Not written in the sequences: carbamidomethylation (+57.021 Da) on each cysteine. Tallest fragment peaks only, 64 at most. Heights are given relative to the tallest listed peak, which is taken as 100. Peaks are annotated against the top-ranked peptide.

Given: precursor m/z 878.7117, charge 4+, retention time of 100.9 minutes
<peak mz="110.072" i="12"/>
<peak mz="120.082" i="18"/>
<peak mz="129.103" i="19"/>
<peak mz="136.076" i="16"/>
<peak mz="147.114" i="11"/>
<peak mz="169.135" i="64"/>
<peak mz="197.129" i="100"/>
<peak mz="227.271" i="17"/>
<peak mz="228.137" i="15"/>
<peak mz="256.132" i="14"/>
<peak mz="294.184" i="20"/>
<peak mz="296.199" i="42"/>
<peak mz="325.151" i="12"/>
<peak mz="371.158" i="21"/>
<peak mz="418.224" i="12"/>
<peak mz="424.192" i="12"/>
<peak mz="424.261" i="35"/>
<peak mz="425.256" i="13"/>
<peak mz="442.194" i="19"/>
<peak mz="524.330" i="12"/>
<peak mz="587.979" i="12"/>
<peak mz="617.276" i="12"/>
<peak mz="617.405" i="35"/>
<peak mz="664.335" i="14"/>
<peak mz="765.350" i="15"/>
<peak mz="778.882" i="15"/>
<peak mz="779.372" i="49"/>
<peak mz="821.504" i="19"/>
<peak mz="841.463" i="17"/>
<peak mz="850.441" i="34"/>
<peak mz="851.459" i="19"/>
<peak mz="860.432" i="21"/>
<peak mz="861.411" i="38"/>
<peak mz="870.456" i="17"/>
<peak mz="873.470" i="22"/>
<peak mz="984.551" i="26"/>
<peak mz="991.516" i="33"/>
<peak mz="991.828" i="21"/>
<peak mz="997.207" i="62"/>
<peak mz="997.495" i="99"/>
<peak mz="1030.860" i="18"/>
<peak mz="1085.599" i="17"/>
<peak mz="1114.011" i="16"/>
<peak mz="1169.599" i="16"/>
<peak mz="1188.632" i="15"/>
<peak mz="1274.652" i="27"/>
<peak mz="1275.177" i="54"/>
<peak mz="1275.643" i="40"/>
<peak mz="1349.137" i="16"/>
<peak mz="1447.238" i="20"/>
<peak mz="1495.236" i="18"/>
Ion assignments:
147.114: y1 +K
294.184: y2 +F
617.405: y5 +PII
821.504: y7 +GF
984.551: y8 +Y
1085.599: y9 +T
850.441: y14++
1169.599: y20++
1274.652: y22++ +PI
1495.236: y27++
228.137: b3 +AGV
424.261: b5 +PV
129.103: y1-H2O
256.132: PGT internal
296.199: VPV internal
371.158: PGTD internal
110.072: imm(H)
120.082: imm(F)
136.076: imm(Y)
Match: AGVPVVPGTDAPITSLHEAHEFSNTYGFPIIFK
Confidence in the match: 90%
Elemental formula: C164H243N39O47 | Monoisotopic mass: 3510.7824 Da | Share of listed intensity explained: 31% | Backbone bonds with an ion: 12 of 32 | Protein match: Pyruvate carboxylase, mitochondrial (PC, P11498) | Position in protein: 162-194 | Cleavage: one end was not made by the enzyme | Residues whose order the peaks leave open: A1-V3, P4-V5, P7-A11, P12-I13, T14-A19, H20-N24, G27-F28, P29-I31

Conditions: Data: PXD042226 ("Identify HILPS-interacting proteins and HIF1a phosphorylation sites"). Sample source (organism): Homo sapiens. Conditions of this sample: material: RNA pull-down eluate; treatment: bait: biotinylated antisense HILPS RNA (control). The protease used was trypsin. Fragment spectra were generated by HCD and measured on Q Exactive.